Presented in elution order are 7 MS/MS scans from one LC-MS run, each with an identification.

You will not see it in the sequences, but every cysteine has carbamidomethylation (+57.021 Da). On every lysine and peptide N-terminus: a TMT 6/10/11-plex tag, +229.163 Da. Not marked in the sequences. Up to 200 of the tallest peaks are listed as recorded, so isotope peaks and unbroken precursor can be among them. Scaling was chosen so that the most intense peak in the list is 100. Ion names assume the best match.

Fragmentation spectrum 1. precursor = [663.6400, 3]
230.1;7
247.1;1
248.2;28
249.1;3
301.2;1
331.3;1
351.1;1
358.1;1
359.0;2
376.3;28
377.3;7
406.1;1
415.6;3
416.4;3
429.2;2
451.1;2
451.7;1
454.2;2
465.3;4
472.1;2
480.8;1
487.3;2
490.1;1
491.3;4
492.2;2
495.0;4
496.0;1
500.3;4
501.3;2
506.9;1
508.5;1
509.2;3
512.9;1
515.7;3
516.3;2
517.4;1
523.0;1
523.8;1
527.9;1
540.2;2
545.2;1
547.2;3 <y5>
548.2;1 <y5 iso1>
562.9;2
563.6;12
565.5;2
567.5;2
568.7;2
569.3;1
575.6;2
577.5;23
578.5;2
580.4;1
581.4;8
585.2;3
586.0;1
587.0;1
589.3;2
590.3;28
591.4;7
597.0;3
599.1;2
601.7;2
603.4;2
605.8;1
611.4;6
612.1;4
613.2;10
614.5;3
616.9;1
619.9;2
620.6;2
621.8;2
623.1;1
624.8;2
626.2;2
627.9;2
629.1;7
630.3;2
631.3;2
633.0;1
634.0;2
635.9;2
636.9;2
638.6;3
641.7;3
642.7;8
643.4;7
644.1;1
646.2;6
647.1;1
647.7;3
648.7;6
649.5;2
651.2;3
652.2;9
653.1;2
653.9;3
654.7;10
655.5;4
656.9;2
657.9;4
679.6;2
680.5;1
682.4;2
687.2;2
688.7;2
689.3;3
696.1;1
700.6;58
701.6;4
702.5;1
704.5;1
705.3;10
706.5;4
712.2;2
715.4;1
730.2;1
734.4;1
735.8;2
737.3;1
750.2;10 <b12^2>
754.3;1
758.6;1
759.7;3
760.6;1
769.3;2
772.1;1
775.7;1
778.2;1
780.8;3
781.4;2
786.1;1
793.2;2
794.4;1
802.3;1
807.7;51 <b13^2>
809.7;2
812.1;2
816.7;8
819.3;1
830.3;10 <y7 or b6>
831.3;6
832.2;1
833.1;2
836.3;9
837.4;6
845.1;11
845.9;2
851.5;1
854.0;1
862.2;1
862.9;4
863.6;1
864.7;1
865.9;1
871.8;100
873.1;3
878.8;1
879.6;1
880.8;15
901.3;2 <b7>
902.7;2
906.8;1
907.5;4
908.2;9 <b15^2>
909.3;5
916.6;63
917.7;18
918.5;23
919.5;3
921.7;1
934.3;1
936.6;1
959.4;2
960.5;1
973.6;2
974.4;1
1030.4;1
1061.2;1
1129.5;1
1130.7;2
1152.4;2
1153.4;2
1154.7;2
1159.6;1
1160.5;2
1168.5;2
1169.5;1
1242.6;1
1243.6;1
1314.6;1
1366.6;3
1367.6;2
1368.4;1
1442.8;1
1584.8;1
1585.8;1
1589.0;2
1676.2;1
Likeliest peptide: EAEAAEAEEPWGDEAR
Chance of being right: 90%
Modifications: only the fixed ones
Formula: C81[13C]4H126N21[15N]O33
Precursor mass error: +1.0 ppm
Organism: Mus musculus

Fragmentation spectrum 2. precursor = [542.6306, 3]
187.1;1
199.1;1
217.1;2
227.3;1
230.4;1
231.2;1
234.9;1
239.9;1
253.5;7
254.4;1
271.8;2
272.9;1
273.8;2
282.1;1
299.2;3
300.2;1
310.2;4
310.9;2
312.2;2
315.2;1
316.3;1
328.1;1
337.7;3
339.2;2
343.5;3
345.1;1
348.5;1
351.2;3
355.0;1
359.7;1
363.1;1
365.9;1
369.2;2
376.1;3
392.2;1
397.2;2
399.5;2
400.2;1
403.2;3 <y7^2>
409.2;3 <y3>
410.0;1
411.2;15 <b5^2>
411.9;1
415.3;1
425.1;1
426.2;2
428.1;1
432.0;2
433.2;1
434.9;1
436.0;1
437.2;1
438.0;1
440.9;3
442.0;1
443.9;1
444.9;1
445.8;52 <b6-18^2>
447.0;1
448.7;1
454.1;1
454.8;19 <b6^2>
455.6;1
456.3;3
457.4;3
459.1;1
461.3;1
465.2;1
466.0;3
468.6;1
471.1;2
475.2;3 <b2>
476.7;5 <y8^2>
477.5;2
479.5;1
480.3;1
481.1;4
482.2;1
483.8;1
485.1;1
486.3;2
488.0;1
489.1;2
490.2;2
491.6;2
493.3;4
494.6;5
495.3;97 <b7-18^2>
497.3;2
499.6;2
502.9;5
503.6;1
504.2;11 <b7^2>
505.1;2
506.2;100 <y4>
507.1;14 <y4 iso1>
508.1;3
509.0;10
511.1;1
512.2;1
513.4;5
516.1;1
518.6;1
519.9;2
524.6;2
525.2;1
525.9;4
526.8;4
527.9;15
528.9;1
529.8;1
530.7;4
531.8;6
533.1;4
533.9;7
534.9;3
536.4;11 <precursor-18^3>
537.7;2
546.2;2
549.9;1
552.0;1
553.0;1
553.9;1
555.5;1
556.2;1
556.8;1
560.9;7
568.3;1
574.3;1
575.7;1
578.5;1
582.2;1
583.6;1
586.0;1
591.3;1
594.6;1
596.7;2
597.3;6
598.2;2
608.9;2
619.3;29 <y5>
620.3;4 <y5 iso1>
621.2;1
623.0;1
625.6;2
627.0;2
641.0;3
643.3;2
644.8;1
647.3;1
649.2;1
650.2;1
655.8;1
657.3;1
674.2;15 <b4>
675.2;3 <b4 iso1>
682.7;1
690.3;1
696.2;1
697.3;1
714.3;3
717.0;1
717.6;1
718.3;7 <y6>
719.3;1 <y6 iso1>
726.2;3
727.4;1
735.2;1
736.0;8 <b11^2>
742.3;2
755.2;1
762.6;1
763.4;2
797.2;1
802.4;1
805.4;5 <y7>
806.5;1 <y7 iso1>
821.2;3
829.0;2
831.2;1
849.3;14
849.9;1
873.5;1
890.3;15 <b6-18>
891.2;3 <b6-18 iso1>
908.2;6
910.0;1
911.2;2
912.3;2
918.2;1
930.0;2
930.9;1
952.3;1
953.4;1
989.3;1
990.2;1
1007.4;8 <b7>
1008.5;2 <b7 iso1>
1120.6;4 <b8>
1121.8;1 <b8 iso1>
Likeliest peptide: NMAQFSVLPPRH
Chance of being right: 99%
Modifications: only the fixed ones
Formula: C70[13C]4H117N20[15N]O18S
Precursor mass error: -0.7 ppm
Organism: Mus musculus

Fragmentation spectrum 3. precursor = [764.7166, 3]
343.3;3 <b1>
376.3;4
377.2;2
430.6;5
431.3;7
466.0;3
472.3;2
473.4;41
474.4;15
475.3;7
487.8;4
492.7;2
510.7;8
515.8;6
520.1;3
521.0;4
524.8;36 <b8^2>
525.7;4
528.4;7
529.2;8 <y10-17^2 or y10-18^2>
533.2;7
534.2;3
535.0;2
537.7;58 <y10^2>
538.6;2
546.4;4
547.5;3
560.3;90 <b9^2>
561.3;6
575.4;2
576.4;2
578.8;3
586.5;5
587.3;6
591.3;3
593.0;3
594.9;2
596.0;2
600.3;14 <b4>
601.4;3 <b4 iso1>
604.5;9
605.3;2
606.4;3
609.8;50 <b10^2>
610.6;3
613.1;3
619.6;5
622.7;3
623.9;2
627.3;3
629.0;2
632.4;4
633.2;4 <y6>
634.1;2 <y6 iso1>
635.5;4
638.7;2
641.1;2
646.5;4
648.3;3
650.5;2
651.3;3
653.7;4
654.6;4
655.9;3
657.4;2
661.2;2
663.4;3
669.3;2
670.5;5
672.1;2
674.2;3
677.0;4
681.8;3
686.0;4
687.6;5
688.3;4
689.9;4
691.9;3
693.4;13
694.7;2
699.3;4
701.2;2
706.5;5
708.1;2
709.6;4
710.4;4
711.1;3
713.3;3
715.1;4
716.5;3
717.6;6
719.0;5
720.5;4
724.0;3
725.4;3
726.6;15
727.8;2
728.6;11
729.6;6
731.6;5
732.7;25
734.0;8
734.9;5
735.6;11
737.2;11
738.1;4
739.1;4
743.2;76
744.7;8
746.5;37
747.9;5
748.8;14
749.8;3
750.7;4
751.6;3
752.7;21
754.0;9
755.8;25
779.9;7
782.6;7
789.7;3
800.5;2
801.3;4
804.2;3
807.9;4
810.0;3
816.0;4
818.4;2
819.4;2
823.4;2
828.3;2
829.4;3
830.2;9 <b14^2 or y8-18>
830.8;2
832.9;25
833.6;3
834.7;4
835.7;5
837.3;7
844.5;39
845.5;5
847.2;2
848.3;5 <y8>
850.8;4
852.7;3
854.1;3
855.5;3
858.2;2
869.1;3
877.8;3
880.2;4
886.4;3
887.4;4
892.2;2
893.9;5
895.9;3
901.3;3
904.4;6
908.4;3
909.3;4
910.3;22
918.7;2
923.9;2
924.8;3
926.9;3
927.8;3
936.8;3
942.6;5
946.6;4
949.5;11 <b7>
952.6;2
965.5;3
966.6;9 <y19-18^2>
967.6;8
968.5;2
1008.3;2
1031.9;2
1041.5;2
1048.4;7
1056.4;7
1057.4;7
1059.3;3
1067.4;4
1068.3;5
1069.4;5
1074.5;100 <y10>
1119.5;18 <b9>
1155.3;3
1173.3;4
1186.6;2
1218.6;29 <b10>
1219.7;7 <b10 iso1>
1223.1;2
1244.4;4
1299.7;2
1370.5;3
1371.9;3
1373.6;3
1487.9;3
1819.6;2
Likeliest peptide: LSGISM(+15.99)DVAVPENTGQDSAR
Chance of being right: 99%
Modifications: oxidation on M6
Formula: C91[13C]4H159N26[15N]O36S
Precursor mass error: +0.6 ppm
Organism: Mus musculus

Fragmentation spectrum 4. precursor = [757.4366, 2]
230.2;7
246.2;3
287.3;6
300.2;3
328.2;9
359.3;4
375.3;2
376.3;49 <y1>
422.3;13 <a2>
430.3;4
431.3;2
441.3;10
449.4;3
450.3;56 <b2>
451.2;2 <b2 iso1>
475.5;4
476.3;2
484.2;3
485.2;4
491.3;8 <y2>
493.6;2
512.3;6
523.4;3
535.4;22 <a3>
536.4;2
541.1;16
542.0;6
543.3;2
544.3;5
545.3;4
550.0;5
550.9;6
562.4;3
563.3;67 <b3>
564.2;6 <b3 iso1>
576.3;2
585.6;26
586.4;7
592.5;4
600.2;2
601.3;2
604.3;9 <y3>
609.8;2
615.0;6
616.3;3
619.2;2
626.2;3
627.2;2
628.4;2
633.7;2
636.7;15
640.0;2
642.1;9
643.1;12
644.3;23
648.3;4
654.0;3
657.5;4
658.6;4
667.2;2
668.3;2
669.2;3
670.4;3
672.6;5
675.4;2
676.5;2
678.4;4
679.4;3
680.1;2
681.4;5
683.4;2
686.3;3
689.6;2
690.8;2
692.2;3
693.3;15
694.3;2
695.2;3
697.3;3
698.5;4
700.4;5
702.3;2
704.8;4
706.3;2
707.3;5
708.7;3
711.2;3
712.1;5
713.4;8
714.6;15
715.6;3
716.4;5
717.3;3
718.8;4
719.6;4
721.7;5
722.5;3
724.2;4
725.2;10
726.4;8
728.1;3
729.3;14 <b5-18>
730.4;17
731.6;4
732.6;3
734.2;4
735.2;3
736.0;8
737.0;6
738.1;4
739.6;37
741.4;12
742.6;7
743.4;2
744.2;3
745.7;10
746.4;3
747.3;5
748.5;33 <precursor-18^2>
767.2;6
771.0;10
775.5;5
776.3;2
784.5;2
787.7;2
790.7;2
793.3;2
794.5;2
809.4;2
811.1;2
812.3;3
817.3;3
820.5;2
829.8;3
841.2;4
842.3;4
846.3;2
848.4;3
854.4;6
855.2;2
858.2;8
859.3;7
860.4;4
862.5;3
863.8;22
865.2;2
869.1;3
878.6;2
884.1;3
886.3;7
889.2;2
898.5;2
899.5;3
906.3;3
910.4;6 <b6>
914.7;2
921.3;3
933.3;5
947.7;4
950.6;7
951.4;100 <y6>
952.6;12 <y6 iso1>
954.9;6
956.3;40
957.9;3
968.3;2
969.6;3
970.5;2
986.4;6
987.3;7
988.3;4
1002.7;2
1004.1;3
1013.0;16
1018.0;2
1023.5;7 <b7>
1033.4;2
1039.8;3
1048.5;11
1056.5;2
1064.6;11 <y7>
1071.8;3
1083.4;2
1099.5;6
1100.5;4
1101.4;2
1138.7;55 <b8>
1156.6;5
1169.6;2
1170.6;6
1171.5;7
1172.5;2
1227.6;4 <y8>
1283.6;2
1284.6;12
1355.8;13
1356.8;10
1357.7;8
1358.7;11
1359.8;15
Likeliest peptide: GYIPSYLDK
Chance of being right: 99%
Modifications: only the fixed ones
Formula: C66[13C]8H114N12[15N]2O19
Precursor mass error: -0.5 ppm

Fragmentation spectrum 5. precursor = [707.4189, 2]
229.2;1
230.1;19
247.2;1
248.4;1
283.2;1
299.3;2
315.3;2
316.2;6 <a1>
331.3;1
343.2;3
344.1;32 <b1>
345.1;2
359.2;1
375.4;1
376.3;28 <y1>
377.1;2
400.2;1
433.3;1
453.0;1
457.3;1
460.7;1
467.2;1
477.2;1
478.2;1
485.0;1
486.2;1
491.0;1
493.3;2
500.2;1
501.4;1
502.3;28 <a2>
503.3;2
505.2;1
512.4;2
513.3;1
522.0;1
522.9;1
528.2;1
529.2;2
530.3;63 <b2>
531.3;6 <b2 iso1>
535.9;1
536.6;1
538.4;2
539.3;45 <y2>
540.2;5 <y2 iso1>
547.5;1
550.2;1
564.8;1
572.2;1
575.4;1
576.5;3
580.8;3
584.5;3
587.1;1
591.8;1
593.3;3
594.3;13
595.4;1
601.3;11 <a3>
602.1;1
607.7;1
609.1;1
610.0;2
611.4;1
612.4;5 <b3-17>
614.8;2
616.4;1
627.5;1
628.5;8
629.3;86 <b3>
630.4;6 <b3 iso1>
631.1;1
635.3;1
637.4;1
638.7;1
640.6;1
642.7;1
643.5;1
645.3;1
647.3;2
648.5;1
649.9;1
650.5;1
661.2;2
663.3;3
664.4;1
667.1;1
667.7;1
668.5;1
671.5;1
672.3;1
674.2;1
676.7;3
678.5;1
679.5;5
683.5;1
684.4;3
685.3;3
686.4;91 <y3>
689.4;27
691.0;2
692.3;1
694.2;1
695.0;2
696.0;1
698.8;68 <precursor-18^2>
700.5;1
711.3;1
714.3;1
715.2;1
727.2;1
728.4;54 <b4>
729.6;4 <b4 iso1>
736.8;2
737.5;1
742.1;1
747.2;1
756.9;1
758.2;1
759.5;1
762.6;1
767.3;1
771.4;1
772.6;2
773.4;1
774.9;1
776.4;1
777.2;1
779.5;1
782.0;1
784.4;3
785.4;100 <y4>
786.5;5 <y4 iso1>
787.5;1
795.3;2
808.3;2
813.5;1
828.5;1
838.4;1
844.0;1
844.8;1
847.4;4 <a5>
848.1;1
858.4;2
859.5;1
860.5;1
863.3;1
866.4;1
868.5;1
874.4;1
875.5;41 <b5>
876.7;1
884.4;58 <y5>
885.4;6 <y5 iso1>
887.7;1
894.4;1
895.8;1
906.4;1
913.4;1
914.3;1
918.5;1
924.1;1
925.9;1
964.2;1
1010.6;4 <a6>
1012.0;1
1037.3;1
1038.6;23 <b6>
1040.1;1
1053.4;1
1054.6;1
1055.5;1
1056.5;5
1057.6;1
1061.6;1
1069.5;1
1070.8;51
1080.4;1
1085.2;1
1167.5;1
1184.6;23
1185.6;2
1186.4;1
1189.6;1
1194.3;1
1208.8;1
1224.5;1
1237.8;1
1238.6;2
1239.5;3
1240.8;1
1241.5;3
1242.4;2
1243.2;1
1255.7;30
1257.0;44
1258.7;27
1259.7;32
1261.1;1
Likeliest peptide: NWVVFYK
Chance of being right: 99%
Modifications: only the fixed ones
Formula: C65[13C]8H106N12[15N]2O14
Precursor mass error: +0.7 ppm
Organism: Mus musculus

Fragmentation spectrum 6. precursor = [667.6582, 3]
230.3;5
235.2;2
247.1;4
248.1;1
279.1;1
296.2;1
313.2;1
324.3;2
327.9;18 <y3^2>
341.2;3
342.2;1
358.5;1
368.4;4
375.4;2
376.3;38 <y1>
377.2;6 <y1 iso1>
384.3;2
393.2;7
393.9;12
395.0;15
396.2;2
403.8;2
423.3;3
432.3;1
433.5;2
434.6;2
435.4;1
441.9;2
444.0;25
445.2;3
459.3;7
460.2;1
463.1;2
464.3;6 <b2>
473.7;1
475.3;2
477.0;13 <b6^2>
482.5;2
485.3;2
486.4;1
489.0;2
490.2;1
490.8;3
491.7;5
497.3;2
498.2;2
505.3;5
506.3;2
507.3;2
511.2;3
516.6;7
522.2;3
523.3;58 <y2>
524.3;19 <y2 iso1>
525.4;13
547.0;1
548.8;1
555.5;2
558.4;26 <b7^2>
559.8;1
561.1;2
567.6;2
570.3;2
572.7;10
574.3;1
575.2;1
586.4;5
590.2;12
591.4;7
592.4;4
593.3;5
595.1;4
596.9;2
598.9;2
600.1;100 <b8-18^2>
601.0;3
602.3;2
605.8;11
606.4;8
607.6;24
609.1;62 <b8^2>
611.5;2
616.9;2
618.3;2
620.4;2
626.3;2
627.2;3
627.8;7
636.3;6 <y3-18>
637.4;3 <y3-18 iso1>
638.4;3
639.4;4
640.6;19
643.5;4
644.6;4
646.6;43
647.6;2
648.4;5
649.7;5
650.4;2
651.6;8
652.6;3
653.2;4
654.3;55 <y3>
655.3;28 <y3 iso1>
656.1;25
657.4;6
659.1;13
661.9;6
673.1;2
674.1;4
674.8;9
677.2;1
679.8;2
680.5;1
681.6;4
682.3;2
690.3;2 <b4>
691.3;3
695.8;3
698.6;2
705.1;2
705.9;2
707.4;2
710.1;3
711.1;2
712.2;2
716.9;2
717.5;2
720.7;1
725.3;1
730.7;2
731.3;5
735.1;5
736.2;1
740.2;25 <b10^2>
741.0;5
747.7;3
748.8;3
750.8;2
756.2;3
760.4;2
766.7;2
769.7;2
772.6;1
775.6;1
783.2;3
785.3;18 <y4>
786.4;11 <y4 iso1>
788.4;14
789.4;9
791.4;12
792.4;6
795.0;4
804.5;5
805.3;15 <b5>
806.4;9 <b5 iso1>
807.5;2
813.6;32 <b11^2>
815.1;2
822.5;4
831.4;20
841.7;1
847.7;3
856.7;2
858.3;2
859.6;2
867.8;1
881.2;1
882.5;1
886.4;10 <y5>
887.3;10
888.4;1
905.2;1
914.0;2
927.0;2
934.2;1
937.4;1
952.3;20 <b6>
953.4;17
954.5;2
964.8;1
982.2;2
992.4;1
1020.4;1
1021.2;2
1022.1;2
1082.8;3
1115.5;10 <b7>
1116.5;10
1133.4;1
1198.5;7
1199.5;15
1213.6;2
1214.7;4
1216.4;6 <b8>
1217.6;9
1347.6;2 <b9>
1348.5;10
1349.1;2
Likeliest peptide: AYPEDFYTMMM(+15.99)K
Chance of being right: 99%
Modifications: oxidation on M11
Formula: C85[13C]8H139N15[15N]2O25S3
Precursor mass error: +1.4 ppm
Organism: Mus musculus

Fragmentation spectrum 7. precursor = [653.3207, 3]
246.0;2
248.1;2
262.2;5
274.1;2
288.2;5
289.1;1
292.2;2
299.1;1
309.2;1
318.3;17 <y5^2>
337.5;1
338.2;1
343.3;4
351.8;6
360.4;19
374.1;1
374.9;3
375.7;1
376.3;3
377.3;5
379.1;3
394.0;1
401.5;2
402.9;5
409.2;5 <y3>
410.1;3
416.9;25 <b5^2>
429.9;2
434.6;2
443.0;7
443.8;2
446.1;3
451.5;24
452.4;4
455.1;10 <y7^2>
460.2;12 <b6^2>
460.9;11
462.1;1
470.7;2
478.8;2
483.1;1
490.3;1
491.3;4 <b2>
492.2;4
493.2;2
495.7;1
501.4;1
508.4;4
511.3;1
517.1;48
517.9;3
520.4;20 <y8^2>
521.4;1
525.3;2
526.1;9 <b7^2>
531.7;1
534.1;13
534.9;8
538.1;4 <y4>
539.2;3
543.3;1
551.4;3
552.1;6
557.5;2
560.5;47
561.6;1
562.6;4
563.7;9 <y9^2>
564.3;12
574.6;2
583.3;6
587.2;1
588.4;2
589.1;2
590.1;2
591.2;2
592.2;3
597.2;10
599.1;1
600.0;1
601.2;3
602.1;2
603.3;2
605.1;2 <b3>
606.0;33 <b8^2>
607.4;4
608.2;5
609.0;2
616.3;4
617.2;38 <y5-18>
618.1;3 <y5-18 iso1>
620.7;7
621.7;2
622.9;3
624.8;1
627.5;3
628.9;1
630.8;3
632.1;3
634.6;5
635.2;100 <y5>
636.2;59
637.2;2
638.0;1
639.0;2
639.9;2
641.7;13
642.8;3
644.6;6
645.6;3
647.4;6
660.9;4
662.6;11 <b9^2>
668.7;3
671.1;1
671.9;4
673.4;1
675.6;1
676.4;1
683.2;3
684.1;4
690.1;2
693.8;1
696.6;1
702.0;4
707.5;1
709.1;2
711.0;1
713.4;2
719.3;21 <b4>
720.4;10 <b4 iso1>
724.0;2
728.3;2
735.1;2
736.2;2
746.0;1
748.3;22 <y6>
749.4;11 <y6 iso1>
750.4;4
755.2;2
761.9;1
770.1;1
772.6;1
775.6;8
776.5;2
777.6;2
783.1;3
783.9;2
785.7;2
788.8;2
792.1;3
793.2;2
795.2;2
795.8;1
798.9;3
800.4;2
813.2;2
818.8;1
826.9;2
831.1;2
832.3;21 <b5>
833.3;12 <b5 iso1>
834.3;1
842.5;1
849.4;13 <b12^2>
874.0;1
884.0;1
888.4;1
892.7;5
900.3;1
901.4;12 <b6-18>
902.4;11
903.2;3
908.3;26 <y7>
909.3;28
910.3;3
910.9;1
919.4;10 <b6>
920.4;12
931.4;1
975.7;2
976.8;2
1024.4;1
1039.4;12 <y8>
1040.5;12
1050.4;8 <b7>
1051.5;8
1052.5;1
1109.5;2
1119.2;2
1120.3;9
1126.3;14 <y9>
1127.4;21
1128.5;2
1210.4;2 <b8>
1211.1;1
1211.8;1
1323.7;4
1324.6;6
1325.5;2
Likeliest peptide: FNNNLSMCLPEFSR
Chance of being right: 99%
Modifications: only the fixed ones
Formula: C82[13C]4H133N22[15N]O25S2
Precursor mass error: +0.7 ppm
Organism: Mus musculus

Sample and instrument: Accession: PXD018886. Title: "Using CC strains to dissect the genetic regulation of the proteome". Source organism: Mus musculus. Recorded for this sample: material: liver; strain: Collaborative Cross inbred strains (mixed); mixed: 10 Collaborative Cross mice of both sexes plus pooled reference channel. enzyme=trypsin. How were the spectra acquired? On Orbitrap Fusion Lumos, using CID. Fragments were measured at unit resolution, so match them within 0.5 m/z.